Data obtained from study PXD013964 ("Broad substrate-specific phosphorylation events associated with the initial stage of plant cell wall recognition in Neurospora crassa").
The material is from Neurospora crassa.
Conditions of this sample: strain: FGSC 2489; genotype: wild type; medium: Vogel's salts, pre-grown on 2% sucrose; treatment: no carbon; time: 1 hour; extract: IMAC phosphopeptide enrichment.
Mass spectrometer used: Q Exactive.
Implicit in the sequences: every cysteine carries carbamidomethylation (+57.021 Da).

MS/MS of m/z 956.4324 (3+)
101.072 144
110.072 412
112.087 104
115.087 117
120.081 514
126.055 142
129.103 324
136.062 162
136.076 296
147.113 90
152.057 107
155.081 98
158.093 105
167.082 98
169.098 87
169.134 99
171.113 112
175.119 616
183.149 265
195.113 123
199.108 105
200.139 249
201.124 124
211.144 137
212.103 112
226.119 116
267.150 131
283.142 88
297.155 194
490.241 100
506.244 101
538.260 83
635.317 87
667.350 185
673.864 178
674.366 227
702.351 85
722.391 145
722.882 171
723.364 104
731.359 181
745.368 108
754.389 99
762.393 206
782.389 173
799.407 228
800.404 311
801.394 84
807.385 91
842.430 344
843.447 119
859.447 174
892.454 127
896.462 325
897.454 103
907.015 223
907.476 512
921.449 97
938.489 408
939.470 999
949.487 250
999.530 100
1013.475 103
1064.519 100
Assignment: not identified